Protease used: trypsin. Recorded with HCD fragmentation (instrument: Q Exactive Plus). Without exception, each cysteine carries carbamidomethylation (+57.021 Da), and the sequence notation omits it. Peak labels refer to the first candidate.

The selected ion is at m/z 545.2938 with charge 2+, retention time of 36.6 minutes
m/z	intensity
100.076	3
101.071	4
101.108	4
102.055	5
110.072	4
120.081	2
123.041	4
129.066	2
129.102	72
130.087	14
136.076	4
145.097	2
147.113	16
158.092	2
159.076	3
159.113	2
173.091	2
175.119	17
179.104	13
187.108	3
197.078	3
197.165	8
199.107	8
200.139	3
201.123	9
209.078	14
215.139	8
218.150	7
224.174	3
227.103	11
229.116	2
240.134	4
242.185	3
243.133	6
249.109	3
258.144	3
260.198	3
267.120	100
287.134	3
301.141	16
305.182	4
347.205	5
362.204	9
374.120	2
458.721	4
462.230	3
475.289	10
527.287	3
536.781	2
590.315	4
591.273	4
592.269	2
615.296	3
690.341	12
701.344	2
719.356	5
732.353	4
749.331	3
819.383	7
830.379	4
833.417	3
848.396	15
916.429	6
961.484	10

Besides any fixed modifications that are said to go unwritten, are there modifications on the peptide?
No modification to report.

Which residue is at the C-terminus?
K, that is, lysine.

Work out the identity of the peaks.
{"147.113": "y1", "218.150": "y2", "305.182": "y3", "362.204": "y4", "475.289": "y5", "590.315": "y6", "719.356": "y7", "848.396": "y8", "961.484": "y9", "242.185": "b2", "615.296": "b5", "129.102": "y1-H2O", "130.087": "y1-NH3", "200.139": "y2-H2O", "201.123": "y2-NH3", "701.344": "y7-H2O", "224.174": "b2-H2O", "101.108": "a1", "536.781": "precursor-NH3 2+", "240.134": "internal LGS-H2O", "258.144": "internal LGS", "374.120": "internal EED", "102.055": "E immonium"}

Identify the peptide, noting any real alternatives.
KLEEDLGSAK - confident